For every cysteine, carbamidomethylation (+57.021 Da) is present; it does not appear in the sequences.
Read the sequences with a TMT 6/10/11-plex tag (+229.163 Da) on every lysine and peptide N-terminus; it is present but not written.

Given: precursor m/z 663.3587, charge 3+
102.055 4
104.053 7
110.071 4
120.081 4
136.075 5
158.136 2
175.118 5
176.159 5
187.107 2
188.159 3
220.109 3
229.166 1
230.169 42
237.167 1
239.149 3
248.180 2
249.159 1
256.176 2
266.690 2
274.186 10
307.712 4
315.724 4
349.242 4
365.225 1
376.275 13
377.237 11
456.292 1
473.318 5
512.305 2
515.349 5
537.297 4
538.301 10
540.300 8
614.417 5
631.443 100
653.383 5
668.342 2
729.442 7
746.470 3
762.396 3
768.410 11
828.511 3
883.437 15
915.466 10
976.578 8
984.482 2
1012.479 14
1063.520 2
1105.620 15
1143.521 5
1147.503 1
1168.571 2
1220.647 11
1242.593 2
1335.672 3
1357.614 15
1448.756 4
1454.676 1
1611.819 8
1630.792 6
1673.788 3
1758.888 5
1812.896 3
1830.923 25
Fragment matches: y(1) 376.275 | y(2)^2+ 266.690 | y(3) 631.443 | y(4) 746.470 | y(6) 976.578 | y(7) 1105.620 | y(8) 1220.647 | y(9) 1335.672 | y(9)^2+ 668.342 | y(10) 1448.756 | y(11) 1611.819 | b(1) 377.237 | b(2) 540.300 | b(3) 653.383 | b(4) 768.410 | b(5) 883.437 | b(6) 1012.479 | b(7) 1143.521 | b(8) 1242.593 | b(9) 1357.614 | y(2)-NH3 515.349 | y(3)-NH3 614.417 | y(3)-NH3^2+ 307.712 | y(4)-NH3 729.442 | y(4)-NH3^2+ 365.225 | y(5)-NH3 828.511 | a(1) 349.242 | a(2) 512.305 | a(6) 984.482 | int(VR) 256.176 | imm E 102.055 | imm M 104.053 | imm F 120.081 | imm Y 136.075 | cleaved tag 230.169
Leading candidate: FYLDDEMVDVRK
Est. probability: 99%
PTMs: only the fixed ones
Molecular formula: C84[13C]8H144N18[15N]2O26S
Theoretical neutral mass: 1987.0490 Da
Explained intensity: 74%
Bonds covered: 11 of 11
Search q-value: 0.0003
Source protein: VWFC domain-containing protein (NEMVEDRAFT_v1g244261, A7SC95)
Residues: 176-187
Residues whose order the peaks leave open: none

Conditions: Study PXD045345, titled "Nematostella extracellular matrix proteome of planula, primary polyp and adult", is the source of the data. Taxon: Nematostella vectensis. Sample details: material: decellularized mesoglea (extracellular matrix). The digest was prepared with trypsin. Instrument used: Q Exactive.